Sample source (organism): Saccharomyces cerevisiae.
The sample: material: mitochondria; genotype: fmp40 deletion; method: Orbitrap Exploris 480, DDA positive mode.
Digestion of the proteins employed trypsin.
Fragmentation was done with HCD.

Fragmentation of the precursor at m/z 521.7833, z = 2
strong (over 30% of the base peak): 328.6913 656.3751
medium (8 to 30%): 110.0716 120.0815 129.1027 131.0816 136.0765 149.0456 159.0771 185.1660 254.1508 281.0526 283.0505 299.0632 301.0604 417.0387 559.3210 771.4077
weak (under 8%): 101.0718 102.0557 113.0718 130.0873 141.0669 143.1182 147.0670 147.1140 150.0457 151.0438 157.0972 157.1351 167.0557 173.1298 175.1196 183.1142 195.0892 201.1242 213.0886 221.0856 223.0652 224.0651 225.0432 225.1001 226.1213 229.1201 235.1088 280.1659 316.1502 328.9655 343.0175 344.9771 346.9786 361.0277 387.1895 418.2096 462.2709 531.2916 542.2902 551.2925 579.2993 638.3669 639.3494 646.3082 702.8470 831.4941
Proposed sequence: ASLDPPSISR (0.99)
Modifications: none
Monoisotopic mass: 1041.5455 Da
Precursor mass error: +6.3 ppm
Cleavages seen: 6 of 9
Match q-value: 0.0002
From protein: Large ribosomal subunit protein mL38 (MRPL35, Q06678)
Species: Saccharomyces cerevisiae
Precursor neutral mass: 1041.552 Da
Stretches of unproven order: A1-S2, S7-S9
Fragment annotation:
- 131.0816: a2
- 141.0669: b2-H2O
- 159.0771: b2
- 173.1298: internal SL-CO
- 175.1196: y1
- 183.1142: internal SL-H2O
- 201.1242: internal SL
- 213.0886: internal DP
- 229.1201: internal LD
- 254.1508: b3-H2O
- 280.1659: y5²⁺
- 316.1502: internal SLD
- 328.6913: y6²⁺
- 387.1895: b4
- 462.2709: y4
- 542.2902: y5-NH3
- 559.3210: y5
- 638.3669: y6-H2O
- 639.3494: y6-NH3
- 656.3751: y6
- 771.4077: y7